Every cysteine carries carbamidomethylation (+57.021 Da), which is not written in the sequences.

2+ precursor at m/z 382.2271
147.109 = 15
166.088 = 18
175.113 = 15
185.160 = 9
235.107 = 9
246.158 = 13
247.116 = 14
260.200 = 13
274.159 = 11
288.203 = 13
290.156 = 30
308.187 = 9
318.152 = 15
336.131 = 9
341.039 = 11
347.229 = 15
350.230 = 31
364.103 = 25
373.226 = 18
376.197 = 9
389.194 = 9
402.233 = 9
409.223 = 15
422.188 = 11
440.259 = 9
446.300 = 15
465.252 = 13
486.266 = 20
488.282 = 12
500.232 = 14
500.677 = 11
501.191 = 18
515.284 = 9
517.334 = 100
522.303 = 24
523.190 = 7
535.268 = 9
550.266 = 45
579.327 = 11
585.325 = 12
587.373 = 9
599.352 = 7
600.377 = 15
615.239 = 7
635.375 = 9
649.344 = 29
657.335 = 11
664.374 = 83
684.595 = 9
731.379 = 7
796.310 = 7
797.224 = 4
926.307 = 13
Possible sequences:
#1 VM[Oxidation]AVSLK: very strong, 98%
Mods: oxidation on M2
Chemical formula: C33H62N8O10S
Theoretical neutral mass: 762.4310 Da
Precursor mass error: +11.4 ppm
Explained intensity: 36%
Bond coverage: 5 of 6
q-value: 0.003
Measured neutral mass: 762.440 Da
Residues whose order the peaks leave open: L6-K7
Peak identities: 260.20 y2; 347.23 y3; 446.30 y4; 517.33 y5; 664.37 y6; 247.12 b2; 318.15 b3; 600.38 y6-CH4SO; 290.16 a3; 373.23 p-H2O++

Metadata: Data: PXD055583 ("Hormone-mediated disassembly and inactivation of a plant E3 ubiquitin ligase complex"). The sample under study is from Arabidopsis thaliana. enzyme=trypsin. Spectra were acquired on TripleTOF 5600.